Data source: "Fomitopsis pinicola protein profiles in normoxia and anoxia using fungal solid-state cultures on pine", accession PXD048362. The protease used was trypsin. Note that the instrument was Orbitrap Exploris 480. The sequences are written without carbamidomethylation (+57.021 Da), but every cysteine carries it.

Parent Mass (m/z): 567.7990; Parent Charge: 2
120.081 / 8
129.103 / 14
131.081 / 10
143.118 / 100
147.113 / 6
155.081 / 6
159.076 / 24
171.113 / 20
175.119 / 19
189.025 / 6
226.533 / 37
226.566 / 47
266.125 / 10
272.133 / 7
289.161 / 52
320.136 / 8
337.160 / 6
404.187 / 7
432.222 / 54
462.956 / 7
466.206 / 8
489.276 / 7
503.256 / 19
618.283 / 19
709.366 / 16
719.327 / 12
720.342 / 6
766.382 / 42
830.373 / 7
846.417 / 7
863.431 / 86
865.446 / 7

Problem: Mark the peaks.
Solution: y1 +R at 175.119; y4 +QSV at 489.276; y6 +GY at 709.366; y7 +G at 766.382; y8 +P at 863.431; y8 2+ at 432.222; b2 +SA at 159.076; y8-NH3 at 846.417; a2 at 131.081

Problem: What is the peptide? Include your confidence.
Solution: SALPGGYQSVR (secure)

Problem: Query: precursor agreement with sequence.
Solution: The m/z should be 567.7987 in theory, so the error is +0.5 ppm.